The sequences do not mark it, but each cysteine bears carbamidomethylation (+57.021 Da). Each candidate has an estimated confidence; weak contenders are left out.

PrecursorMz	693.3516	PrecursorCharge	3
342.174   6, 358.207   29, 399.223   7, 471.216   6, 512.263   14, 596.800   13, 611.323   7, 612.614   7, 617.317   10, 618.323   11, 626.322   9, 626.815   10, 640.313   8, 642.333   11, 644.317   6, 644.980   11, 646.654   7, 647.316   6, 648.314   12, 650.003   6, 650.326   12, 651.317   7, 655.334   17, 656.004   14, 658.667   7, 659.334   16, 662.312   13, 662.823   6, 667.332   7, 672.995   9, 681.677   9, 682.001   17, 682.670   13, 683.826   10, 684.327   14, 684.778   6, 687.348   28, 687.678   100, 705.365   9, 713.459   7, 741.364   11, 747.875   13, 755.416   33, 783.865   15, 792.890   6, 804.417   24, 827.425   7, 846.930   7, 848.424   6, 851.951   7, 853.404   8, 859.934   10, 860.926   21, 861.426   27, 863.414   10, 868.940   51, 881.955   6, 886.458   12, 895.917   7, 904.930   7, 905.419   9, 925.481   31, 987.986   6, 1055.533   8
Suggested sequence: NNLEIKDIDHMIFHPGGK
Probability: 0.99
Modifications: none; Formula: C92H144N26O27S; Monoisotopic mass: 2077.0415 Da; Precursor error: -4.1 ppm; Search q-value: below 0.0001; Order taken from the database: I8-D9, F13-H14, P15-K18
Ions assigned:
342.174   6 "b3", 358.207   29 "y4", 399.223   7 "?", 471.216   6 "b4", 512.263   14 "y9(2+)", 596.800   13 "b10(2+)", 611.323   7 "?", 612.614   7 "?", 617.317   10 "y11-18(2+)", 618.323   11 "?", 626.322   9 "y11(2+)", 626.815   10 "?", 640.313   8 "?", 642.333   11 "y6", 644.317   6 "?", 644.980   11 "?", 646.654   7 "?", 647.316   6 "?", 648.314   12 "?", 650.003   6 "?", 650.326   12 "?", 651.317   7 "?", 655.334   17 "y17(3+)", 656.004   14 "?", 658.667   7 "?", 659.334   16 "?", 662.312   13 "b11(2+)", 662.823   6 "?", 667.332   7 "?", 672.995   9 "?", 681.677   9 "?", 682.001   17 "?", 682.670   13 "?", 683.826   10 "y12(2+)", 684.327   14 "y12(2+) isotope", 684.778   6 "?", 687.348   28 "precursor-18(3+)", 687.678   100 "precursor-17(3+)", 705.365   9 "?", 713.459   7 "?", 741.364   11 "?", 747.875   13 "y13(2+)", 755.416   33 "y7", 783.865   15 "?", 792.890   6 "?", 804.417   24 "y14(2+)", 827.425   7 "b7", 846.930   7 "?", 848.424   6 "?", 851.951   7 "?", 853.404   8 "?", 859.934   10 "y15-18(2+)", 860.926   21 "b14(2+)", 861.426   27 "b14(2+) isotope", 863.414   10 "?", 868.940   51 "y15(2+)", 881.955   6 "?", 886.458   12 "y8", 895.917   7 "?", 904.930   7 "?", 905.419   9 "?", 925.481   31 "y16(2+)", 987.986   6 "?", 1055.533   8 "b9"

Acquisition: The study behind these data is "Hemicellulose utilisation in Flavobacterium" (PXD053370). The analysed material came from Flavobacterium sp. F52. Sample conditions: material: whole cells; medium: minimal A medium with glucose. For digestion, trypsin was used. Source instrument: Orbitrap Fusion.